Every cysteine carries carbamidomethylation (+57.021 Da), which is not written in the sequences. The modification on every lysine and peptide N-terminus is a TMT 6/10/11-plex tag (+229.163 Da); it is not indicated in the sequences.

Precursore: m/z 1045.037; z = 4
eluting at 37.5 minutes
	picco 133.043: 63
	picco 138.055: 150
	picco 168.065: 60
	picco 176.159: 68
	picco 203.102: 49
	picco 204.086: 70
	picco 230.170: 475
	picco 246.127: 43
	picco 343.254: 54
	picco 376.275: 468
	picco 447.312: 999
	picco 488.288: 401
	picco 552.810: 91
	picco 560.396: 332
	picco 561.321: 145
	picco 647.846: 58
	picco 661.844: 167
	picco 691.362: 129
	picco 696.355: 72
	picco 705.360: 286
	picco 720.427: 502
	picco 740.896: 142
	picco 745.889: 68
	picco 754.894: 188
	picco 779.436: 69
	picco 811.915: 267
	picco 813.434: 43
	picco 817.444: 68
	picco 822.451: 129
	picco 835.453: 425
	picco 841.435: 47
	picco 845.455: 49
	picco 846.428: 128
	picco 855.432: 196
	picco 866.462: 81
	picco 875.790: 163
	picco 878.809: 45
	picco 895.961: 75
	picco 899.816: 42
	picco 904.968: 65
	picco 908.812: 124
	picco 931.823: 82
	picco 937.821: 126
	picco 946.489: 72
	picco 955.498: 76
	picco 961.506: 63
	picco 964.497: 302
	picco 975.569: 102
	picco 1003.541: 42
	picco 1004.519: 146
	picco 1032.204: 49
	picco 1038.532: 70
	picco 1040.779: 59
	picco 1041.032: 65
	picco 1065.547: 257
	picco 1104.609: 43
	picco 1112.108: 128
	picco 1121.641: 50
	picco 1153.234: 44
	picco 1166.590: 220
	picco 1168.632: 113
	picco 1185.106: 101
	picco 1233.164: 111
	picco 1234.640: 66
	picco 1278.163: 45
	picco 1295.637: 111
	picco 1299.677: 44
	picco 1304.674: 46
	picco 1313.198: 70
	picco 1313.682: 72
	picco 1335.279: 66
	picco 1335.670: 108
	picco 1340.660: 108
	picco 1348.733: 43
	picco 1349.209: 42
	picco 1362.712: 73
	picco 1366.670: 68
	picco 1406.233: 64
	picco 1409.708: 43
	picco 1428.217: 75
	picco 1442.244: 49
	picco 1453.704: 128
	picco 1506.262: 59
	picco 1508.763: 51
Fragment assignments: 133.043 = imm. C(cam); 203.102 = int. TT; 230.170 = cleaved tag; 343.254 = b1; 376.275 = y1; 447.312 = y2; 488.288 = b4^2; 552.810 = b5^2; 560.396 = y3; 661.844 = b6^2; 696.355 = b7-18^2; 705.360 = b7^2; 720.427 = y4; 745.889 = b8-18^2; 754.894 = b8^2; 779.436 = b14^3; 811.915 = b9^2; 817.444 = y5-18; 822.451 = b15^3; 835.453 = y5; 846.428 = b10-18^2; 855.432 = b10^2; 875.790 = b16^3; 895.961 = b11-18^2; 904.968 = b11^2; 908.812 = b17^3; 937.821 = b18^3; 946.489 = y6-18; 961.506 = b19^3; 964.497 = y6; 975.569 = b4; 1004.519 = b20^3; 1040.779 = precursor-17^4; 1041.032 = precursor-17^4 iso1; 1065.547 = y7; 1104.609 = b5; 1112.108 = b13^2; 1153.234 = b24^3; 1166.590 = y8; 1185.106 = y17^2; 1233.164 = b15^2; 1234.640 = y18^2; 1278.163 = y19^2; 1295.637 = y9; 1304.674 = b6-18; 1362.712 = b17^2; 1366.670 = y10; 1406.233 = b18^2; 1409.708 = b7; 1428.217 = y22^2; 1453.704 = y11; 1506.262 = b20^2
Putative peptide: LKCDEW(+31.99)SVNSVGKIECVSAETTEDCIAK
ID confidence: 0.90
Modifications: dioxidation on W6
Chemical formula: C166[13C]16H298N40[15N]4O60S3
Explained intensity: 79%
Backbone bonds with an ion: 24 of 27
Source protein: Serotransferrin (TF, P02787)
Position in protein: 372-399
Protein's organism: Homo sapiens
Order not shown by the fragments: K2-D4, G12-K13

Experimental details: Organism(s): Homo sapiens. Sample details: material: vitreous humor. Proteins were proteolysed with trypsin. The spectra come from Orbitrap Exploris 480, and fragmentation was by HCD.